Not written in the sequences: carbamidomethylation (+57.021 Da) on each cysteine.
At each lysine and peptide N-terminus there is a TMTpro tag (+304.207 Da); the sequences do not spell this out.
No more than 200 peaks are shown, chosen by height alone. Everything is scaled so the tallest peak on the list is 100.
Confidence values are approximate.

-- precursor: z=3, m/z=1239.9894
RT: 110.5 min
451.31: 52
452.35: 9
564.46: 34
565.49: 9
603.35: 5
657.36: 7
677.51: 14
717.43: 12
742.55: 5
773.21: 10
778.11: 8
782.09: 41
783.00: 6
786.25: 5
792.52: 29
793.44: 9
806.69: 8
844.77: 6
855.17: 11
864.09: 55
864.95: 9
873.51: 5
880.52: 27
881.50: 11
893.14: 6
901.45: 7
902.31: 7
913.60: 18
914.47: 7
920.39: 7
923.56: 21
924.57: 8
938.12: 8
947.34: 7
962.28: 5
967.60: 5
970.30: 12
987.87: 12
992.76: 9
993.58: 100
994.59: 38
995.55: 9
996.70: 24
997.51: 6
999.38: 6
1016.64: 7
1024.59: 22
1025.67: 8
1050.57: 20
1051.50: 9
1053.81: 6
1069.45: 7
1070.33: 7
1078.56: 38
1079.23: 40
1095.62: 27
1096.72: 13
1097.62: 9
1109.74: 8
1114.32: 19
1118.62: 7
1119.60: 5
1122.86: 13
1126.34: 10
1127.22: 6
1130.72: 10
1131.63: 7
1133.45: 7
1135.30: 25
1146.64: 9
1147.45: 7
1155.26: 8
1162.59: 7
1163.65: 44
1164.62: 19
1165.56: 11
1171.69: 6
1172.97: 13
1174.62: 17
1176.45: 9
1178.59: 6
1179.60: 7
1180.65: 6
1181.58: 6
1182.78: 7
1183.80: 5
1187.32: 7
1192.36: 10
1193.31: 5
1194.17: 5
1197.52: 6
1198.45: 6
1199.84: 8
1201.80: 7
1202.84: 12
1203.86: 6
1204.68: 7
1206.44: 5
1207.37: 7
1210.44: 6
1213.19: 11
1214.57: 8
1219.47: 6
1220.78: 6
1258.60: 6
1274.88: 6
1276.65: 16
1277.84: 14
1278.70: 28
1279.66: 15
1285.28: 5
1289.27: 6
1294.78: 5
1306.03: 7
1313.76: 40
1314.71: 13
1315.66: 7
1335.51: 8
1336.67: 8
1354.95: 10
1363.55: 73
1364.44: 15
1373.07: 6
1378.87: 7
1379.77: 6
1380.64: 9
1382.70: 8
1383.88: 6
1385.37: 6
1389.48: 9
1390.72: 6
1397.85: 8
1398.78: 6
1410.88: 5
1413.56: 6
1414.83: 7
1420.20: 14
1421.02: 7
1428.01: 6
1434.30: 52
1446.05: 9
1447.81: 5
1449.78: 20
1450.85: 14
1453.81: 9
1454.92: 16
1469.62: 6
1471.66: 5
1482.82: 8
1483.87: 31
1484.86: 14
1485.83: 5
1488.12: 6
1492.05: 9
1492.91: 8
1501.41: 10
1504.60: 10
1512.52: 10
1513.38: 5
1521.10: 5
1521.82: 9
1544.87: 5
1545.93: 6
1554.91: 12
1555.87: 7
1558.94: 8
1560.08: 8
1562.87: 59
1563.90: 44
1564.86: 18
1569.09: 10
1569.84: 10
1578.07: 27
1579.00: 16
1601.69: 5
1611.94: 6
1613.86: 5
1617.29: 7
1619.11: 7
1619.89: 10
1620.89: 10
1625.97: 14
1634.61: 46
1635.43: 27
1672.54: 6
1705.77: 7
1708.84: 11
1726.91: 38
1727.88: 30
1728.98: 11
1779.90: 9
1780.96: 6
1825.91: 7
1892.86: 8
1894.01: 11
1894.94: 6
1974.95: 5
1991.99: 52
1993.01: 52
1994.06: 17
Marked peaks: 993.58 b6, 1363.55 y24^2, 1562.87 b12, 864.09 y14^2, 451.31 y1, 1991.99 b16, 1993.01 b16 M+1, 1634.61 b29^2, 1563.90 b12 M+1, 1163.65 b8, 782.09 b12^2, 1313.76 y9, 1726.91 y14, 1078.56 y18^2, 994.59 b6 M+1, 564.46 y2, 1483.87 y11, 1727.88 y14 M+1, 792.52 y4, 1278.70 b9, 880.52 b5, 1578.07 b28^2, 1095.62 y7, 1135.30 y19^2, 996.70 b16^2, 1024.59 y6, 923.56 y5, 1050.57 b7, 1449.78 b11, 1164.62 b8 M+1, 913.60 y15^2, 1454.92 b26-H2O^2, 1279.66 b9 M+1, 1484.86 y11 M+1, 1450.85 b11 M+1, 1420.20 y25^2, 677.51 y3, 1096.72 y7 M+1, 1314.71 y9 M+1, 717.43 b4, 1554.91 y12, 970.30 y16^2, 881.50 b5 M+1, 1192.36 y20^2, 1501.41 y26^2, 1620.89 b13 M+1, 1619.89 b13, 565.49 y2 M+1, 1779.90 b14, 1051.50 b7 M+1, 793.44 y4 M+1, 452.35 y1 M+1, 1146.64 b20^2 or b8-NH3, 806.69 y13^2, 1025.67 y6 M+1, 778.11 y12^2, 938.12 b15-H2O^2, 924.57 y5 M+1, 1825.91 y15, 1555.87 y12 M+1, 1220.78 y21^2, 1780.96 b14 M+1, 1611.94 y13, 603.35 b3, 1544.87 b12-H2O
Sequences that fit: {"ANLNYIGLDGNIGCLVN(+0.98)GAGLAM(+15.99)ATMDIIK": "90%"}
PTMs: deamidation on N17 and oxidation on M23
Elemental formula: C149[13C]14H271N37[15N]4O50S3
Precursor error: +0.7 ppm
Intensity explained: 57%
Cleavages seen: 25 of 29
Protein: Succinate--CoA ligase [ADP-forming] subunit beta, mitochondrial (SUCLA2, Q9P2R7)
Protein positions: 307-336
Species: Homo sapiens
Order not shown by the fragments: A1-L3, G20-L21, A22-M23

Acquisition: Species: Homo sapiens. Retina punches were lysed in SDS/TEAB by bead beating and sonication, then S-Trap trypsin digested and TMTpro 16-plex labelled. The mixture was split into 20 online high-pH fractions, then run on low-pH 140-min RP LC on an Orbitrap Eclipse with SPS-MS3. Recorded for this sample: material: retina (macular punch inferior to fovea); mixed in multiplex: post-mortem interval 12 h and 18 h, 7 donors; fraction: high pH fraction 31% acetonitrile. The proteins had been digested by trypsin. Fragmentation by CID; spectra measured on Orbitrap Eclipse. MS2 resolution: low (0.5 m/z tolerance).